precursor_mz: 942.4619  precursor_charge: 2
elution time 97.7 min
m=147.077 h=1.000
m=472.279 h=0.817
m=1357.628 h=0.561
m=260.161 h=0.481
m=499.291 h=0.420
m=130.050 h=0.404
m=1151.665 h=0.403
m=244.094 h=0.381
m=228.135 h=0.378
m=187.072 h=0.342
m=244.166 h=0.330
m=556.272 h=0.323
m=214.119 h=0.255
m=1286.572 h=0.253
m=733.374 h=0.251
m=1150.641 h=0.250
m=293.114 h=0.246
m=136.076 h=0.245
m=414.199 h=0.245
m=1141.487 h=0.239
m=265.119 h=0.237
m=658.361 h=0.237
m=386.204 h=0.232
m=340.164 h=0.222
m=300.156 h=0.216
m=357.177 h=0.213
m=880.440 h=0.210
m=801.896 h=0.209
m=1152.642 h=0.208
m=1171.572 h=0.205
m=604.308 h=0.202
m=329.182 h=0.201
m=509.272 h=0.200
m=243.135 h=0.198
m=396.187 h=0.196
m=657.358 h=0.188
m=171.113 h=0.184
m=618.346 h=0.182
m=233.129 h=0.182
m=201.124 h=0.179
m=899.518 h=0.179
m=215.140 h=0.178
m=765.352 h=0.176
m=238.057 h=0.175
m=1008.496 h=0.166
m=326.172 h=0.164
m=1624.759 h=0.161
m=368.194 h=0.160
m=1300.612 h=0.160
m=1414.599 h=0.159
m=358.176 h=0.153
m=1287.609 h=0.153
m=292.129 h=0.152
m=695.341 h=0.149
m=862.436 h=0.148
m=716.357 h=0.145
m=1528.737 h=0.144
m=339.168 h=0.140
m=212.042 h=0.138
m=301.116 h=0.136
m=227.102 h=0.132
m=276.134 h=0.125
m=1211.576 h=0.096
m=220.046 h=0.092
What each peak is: 147.077 y1 +Q | 260.161 y2 +L | 618.346 y5 +KET | 733.374 y6 +D | 880.440 y7 +F | 1008.496 y8 +Q | 1171.572 y9 +Y | 1300.612 y10 +E | 1357.628 y11 +G | 171.113 b2 +LG | 228.135 b3 +G | 357.177 b4 +E | 414.199 b5 +G | 1624.759 b15 | 130.050 y1-NH3 | 243.135 y2-NH3 | 716.357 y6-NH3 | 862.436 y7-H2O | 339.168 b4-H2O | 396.187 b5-H2O | 509.272 b6-H2O | 695.341 b8-H2O | 329.182 a4 | 386.204 a5 | 187.072 internal-GE | 215.140 internal-TL | 244.094 internal-GGE | 265.119 internal-EY-CO | 276.134 internal-QF | 292.129 internal-YQ | 293.114 internal-EY | 300.156 internal-EGL | 301.116 internal-GGEG | 472.279 internal-KETL | 136.076 Imm-Y
Shortlist:
  LGGEGLGEYQFDKETLQ | 99%
Elemental formula: C83H126N20O30
Calculated mass: 1882.8949 Da
Precursor error: +7.6 ppm
Matched intensity: 61%
Measured neutral mass: 1882.909 Da

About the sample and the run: Origin (species): Nematostella vectensis. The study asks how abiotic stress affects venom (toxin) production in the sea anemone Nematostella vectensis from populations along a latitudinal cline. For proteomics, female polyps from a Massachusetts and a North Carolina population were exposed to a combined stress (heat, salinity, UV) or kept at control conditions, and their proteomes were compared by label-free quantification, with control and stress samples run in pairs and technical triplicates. Digestion enzyme: trypsin. The mass spectrometer used was Q Exactive, with HCD as the fragmentation method.